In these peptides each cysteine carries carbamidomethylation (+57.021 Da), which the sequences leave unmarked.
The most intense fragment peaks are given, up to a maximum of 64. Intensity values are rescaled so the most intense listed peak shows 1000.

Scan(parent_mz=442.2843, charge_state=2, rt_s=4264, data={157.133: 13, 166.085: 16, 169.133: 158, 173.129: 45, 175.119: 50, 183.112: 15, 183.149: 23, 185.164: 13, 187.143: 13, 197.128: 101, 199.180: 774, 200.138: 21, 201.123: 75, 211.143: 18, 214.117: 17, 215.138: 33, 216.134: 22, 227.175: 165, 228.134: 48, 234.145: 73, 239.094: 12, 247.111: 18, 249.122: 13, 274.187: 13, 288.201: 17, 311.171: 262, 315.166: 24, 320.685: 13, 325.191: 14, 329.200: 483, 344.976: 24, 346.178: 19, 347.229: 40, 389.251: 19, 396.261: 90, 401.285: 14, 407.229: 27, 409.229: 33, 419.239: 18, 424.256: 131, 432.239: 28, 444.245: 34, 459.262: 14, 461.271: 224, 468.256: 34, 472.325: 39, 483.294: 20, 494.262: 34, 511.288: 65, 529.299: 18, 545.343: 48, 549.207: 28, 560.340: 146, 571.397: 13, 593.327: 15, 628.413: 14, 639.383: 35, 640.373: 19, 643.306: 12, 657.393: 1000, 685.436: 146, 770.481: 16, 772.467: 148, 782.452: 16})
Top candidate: IIPVNLSK (99%)
Modifications: none | Calculated monoisotopic mass: 882.5539 Da | Protein: Uncharacterized protein (aq_966, O67096) | Protein positions: 49-56 | Species: Aquifex aeolicus | Residues the ladder does not order: S7-K8
What each peak is:
internal PV-CO 169.133
internal LS-CO 173.129
internal LS-H2O 183.112
internal IP-CO 183.149
internal PV 197.128
a2 199.180
internal NL-CO 200.138
internal LS 201.123
internal IP 211.143
internal VN 214.117
y2-H2O 216.134
b2 227.175
internal NL 228.134
y2 234.145
internal PVN 311.171
internal NLS 315.166
y6-NH3^2 320.685
y6^2 329.200
y3 347.229
internal IPVN 424.256
y4-NH3 444.245
y4 461.271
internal PVNLS 511.288
y5 560.340
y6-H2O 639.383
y6 657.393
y7 770.481

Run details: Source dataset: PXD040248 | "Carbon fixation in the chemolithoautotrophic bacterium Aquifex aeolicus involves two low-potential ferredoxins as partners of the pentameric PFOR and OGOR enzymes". The sample was taken from Aquifex aeolicus. Conditions of this sample: strain: VF5; material: cells; medium: SME mineral medium with thiosulfate under H2/CO2; time: late exponential phase; extract: total protein extract (5% SDS), S-Trap digestion. The sample was digested using trypsin. Run on Q Exactive, fragmented with HCD.